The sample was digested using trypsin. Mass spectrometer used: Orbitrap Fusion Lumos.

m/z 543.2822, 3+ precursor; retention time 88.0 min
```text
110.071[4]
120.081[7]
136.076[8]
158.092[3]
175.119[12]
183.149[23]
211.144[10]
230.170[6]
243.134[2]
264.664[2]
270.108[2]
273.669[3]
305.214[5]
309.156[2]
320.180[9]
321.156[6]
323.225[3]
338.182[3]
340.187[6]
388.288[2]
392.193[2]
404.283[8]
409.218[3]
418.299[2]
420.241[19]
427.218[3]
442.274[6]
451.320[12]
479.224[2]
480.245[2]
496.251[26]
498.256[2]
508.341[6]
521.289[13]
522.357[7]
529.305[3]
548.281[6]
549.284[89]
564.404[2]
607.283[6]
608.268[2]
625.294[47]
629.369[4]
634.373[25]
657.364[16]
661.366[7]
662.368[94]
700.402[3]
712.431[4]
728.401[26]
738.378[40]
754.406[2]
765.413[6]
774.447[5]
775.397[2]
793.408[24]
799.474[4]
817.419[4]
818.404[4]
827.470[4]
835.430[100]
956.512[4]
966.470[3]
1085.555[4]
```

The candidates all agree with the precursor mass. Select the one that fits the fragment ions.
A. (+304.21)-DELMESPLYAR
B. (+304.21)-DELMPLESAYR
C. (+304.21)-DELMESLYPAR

Option B.

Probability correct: 0.99
Identified fragments: 175.119 y1; 338.182 y2; 409.218 y3; 496.251 y4; 625.294 y5; 738.378 y6; 835.430 y7; 966.470 y8; 420.241 b1; 549.284 b2; 662.368 b3; 793.408 b4; 158.092 y1-NH3; 321.156 y2-NH3; 392.193 y3-NH3; 479.224 y4-NH3; 607.283 y5-H2O; 608.268 y5-NH3; 817.419 y7-H2O; 818.404 y7-NH3; 775.397 b4-H2O; 521.289 a2; 634.373 a3; 765.413 a4; 183.149 int PL-CO; 211.144 int PL; 243.134 int EL; 340.187 int PLE; 427.218 int PLES; 498.256 int PLESA; 136.076 imm(Y); 305.214 intact tag